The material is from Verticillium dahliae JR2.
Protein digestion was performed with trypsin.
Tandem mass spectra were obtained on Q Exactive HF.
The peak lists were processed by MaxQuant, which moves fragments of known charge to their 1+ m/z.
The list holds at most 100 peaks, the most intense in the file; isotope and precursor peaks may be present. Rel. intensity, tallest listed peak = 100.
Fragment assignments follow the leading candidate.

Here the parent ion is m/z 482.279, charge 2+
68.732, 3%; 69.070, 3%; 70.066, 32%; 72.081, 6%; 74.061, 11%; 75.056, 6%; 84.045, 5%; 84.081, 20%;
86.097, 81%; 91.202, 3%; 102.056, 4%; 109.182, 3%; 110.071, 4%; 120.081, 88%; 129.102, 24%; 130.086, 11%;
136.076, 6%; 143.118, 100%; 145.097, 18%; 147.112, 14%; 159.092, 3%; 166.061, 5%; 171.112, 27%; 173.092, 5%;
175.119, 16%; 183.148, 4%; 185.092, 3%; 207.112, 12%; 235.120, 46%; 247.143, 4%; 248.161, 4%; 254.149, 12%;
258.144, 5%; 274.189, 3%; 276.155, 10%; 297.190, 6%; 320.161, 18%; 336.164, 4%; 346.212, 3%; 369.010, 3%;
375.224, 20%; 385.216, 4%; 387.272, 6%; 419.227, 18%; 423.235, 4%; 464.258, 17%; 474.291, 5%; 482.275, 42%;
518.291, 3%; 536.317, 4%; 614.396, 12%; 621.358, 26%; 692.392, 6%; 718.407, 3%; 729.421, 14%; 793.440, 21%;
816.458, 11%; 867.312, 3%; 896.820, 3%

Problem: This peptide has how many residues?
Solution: Length: 9 residues.

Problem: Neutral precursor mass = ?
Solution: Neutral mass = 2 × (m/z − 1.00728) = 962.543 Da.

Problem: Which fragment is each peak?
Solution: [(72.081, "immonium V"), (74.061, "immonium T"), (84.045, "immonium E-H2O"), (84.081, "immonium K-NH3"), (86.097, "immonium L/I"), (102.056, "immonium E"), (120.081, "immonium F"), (129.102, "y1-H2O"), (130.086, "y1-NH3"), (143.118, "a2"), (145.097, "TA-CO internal"), (147.112, "y1"), (171.112, "b2"), (173.092, "TA internal"), (247.143, "FV internal"), (254.149, "b3-H2O"), (258.144, "y2-H2O"), (276.155, "y2"), (320.161, "TAF internal"), (346.212, "FVV internal"), (375.224, "y3"), (419.227, "TAFV internal"), (474.291, "y4"), (482.275, "prec++"), (621.358, "y5"), (692.392, "y6"), (793.440, "y7")]

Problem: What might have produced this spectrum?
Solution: GITAFVVEK [firm, 99%]

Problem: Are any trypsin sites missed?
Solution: No site was missed.

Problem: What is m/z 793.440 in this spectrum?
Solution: The peak at m/z 793.440 is y7: the last 7 residues (TAFVVEK), charge 1+.